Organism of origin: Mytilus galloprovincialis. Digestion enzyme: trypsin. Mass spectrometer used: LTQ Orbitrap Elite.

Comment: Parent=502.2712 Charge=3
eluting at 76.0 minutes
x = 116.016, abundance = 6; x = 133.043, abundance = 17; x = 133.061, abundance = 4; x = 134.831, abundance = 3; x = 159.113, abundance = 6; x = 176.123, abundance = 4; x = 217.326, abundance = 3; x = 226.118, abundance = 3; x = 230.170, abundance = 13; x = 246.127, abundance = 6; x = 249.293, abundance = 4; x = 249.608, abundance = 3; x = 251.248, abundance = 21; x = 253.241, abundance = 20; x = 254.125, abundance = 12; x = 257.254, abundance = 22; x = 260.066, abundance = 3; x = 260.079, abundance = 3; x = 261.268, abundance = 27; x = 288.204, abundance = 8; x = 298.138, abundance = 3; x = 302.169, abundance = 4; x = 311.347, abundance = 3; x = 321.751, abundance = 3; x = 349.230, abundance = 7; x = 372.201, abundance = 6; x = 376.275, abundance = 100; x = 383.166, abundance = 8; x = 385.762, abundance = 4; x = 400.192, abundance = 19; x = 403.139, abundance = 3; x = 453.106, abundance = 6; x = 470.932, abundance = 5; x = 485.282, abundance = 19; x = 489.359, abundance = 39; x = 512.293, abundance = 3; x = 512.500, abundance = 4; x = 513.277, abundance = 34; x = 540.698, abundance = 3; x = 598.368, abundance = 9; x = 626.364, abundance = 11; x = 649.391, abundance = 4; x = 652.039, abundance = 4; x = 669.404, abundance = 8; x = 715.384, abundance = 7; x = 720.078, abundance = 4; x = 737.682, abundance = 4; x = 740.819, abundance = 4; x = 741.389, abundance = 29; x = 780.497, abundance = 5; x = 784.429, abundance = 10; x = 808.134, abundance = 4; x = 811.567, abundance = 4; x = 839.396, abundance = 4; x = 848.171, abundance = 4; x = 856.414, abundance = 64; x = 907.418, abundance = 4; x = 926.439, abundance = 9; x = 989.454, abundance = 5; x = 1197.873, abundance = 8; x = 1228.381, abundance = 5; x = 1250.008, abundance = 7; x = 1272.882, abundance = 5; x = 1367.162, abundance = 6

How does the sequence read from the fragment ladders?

Converting the precursor at m/z 502.2712 (3+) to neutral mass gives 1503.792 Da.

Reading from the C-terminal end, the y series starts at water plus a proton (19.018):
y1 376.275: +357.257 = K(+229.16)
y2 489.359: +113.084 = L/I
y3 649.391: +160.032 = C(+57.02)
Delta (MH+ - last y): 855.41 = a gap, not read here

b fragments, read from the N-terminus, starting with one proton (1.007):
b? 400.192: +399.185 = a gap, not read here
b? 513.277: +113.085 = L/I
b? 626.364: +113.087 = L/I
b? 741.389: +115.025 = D
b? 856.414: +115.025 = D
Going from the last b ion to the whole peptide (MH+ minus water): 630.37 = a gap, not read here

Together the steps give [399.185]LLDDC(+57.02)LK(+229.16), with each open stretch written as its mass. Each L may be isoleucine.

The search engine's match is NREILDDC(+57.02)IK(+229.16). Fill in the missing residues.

NRE accounts for the 399.185 gap (calc. 399.187).
The whole peptide comes to 1503.792 Da, against 1503.792 measured.

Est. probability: 0.99
Annotated peaks:
- Imm-C(cam), 133.043
- intact tag, 230.170
- b2-NH3, 254.125
- a3, 372.201
- y1, 376.275
- b3-NH3, 383.166
- b3, 400.192
- a4, 485.282
- y2, 489.359
- b4, 513.277
- a5, 598.368
- b5, 626.364
- y3, 649.391
- b6, 741.389
- b7, 856.414